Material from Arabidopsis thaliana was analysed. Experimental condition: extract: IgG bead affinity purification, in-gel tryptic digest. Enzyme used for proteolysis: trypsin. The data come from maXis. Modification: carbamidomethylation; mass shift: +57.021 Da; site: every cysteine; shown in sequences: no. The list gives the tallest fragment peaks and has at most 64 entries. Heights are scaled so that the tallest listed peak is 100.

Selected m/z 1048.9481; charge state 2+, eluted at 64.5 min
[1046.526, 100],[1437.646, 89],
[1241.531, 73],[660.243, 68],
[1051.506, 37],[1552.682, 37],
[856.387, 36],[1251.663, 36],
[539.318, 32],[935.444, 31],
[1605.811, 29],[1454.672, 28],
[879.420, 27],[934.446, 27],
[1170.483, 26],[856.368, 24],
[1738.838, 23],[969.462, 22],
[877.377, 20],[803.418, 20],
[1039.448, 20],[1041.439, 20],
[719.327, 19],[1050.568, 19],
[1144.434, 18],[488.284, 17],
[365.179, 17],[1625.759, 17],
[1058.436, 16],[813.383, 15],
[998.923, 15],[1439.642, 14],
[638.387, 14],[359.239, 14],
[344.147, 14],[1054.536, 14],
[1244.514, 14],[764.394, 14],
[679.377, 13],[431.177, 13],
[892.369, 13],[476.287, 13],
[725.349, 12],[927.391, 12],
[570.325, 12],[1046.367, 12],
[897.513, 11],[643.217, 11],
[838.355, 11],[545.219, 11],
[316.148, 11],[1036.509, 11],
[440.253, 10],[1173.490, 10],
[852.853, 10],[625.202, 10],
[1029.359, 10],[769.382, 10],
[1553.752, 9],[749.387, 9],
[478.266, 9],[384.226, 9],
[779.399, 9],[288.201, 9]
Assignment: DDISNDPVAMCDFEEAIR
Certainty: 0.99
PTMs: only the fixed ones; Formula: C86H133N23O34S2; Calculated mass: 2095.8827 Da; Backbone bonds with an ion: 12 of 17; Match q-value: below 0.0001; Observed mass: 2095.882 Da; Residues the ladder does not order: D1-I3, P7-V8, F13-E14, I17-R18
Fragment annotation: 288.201 y2 | 316.148 a3 | 344.147 b3 | 359.239 y3 | 431.177 b4 | 488.284 y4 | 545.219 b5 | 643.217 b6-NH3 | 660.243 b6 | 719.327 y12 2+ | 764.394 y6 | 838.355 b8-H2O | 856.368 b8 | 877.377 y15 2+ | 879.420 y7 | 927.391 b9 | 1039.448 y8 | 1041.439 b10-NH3 | 1058.436 b10 | 1170.483 y9 | 1241.531 y10 | 1437.646 y12 | 1552.682 y13